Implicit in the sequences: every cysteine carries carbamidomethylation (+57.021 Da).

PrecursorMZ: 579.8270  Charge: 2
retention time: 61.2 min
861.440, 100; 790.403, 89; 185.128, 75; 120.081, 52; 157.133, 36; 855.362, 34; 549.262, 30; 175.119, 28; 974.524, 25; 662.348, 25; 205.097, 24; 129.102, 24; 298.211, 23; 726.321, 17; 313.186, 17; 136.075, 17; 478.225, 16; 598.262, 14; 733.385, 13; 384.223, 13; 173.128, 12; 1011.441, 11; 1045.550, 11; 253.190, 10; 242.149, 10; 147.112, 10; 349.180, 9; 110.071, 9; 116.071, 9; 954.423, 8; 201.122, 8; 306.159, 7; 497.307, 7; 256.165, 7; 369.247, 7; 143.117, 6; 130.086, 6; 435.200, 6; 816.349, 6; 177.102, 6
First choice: IAIAGALAESSR
Estimated confidence: firm
Modified residues: none
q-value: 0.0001
Neutral mass: 1157.639 Da
Marked peaks:
a2: 157.133
y1: 175.119
b2: 185.128
int. IAG: 242.149
int. AIA: 256.165
b3: 298.211
int. AIAG: 313.186
y3: 349.180
b4: 369.247
y4: 478.225
b6: 497.307
y5: 549.262
y6: 662.348
y7: 733.385
y8: 790.403
y9: 861.440
y10: 974.524

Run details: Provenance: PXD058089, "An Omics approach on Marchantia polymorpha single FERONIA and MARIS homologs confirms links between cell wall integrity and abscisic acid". Organism of origin: Marchantia polymorpha. Sample details: run type: fraction series; material: thallus with rhizoids; pooled conditions: Tak-1, Tak-2, Mpfer-1, Mpmri-1; extract: strong cation exchange fractionation; fraction: SCX fraction 7. Digest: trypsin. The instrument was Q Exactive Plus, and the fragmentation method was HCD.